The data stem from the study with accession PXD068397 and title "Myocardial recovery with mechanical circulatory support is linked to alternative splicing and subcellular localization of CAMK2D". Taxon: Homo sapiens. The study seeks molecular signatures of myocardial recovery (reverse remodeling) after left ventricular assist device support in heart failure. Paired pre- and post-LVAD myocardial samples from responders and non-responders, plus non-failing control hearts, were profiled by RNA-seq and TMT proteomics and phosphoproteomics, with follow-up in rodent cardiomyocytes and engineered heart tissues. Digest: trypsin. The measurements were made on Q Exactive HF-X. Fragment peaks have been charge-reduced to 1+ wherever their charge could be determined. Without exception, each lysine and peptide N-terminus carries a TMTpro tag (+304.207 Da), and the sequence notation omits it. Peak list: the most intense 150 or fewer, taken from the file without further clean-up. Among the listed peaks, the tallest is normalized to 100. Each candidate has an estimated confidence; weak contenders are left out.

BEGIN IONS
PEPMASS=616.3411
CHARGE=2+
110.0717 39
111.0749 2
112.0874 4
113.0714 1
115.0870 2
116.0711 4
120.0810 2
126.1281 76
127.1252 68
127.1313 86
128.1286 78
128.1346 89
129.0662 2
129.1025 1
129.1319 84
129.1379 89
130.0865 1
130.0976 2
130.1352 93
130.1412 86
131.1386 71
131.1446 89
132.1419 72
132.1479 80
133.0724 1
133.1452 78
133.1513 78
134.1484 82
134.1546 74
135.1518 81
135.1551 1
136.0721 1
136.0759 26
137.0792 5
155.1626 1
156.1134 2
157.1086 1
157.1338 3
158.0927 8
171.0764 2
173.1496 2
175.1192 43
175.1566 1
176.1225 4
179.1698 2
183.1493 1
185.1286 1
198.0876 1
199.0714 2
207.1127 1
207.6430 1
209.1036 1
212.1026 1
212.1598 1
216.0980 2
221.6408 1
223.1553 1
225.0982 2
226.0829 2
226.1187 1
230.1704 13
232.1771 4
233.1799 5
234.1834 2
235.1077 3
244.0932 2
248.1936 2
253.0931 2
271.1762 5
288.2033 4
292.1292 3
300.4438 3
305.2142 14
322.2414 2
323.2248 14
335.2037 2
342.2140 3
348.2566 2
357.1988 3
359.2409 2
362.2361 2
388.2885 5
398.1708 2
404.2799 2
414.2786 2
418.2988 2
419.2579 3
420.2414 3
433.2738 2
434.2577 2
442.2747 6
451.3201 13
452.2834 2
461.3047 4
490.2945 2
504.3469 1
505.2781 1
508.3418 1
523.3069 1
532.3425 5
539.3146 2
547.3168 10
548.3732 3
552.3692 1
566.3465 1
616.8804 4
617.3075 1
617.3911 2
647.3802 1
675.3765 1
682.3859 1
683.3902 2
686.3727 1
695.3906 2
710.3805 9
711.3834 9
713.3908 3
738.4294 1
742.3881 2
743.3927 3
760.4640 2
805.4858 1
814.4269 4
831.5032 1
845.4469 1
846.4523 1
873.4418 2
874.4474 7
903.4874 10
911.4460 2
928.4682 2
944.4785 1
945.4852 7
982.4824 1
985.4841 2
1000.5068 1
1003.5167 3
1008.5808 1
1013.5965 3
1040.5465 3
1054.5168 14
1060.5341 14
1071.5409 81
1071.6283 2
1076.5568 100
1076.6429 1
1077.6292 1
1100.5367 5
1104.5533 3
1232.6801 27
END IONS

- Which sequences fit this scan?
    NAGYYALR, probability 99%

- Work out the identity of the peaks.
  175.1192	y1
288.2033	y2
359.2409	y3
742.3881	y6
419.2579	b1
490.2945	b2
547.3168	b3
710.3805	b4
873.4418	b5
944.4785	b6
157.1086	y1-18
158.0927	y1-17
271.1762	y2-17
342.2140	y3-17
505.2781	y4-17
1040.5465	b7-17
682.3859	a4
845.4469	a5
112.0874	Imm-R-17
136.0759	Imm-Y
305.2142	cleaved tag
126.1281	tag reporter
127.1252	tag reporter
127.1313	tag reporter
128.1286	tag reporter
128.1346	tag reporter
129.1319	tag reporter
129.1379	tag reporter
130.1352	tag reporter
130.1412	tag reporter
131.1386	tag reporter
131.1446	tag reporter
132.1419	tag reporter
132.1479	tag reporter
133.1452	tag reporter
133.1513	tag reporter
134.1484	tag reporter
134.1546	tag reporter
135.1518	tag reporter
135.1551	tag reporter
137.0792	Imm-Y 13C
176.1225	y1 13C

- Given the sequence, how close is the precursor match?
  The mass error is -0.4 ppm, as the calculated m/z is 616.3414.

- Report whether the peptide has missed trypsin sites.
  Missed sites: 0.

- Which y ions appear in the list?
  y1, y2, y3 and y6.

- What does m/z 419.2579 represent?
  The peak at m/z 419.2579 is the ion b1, which here means the first residue (N), charge 1+.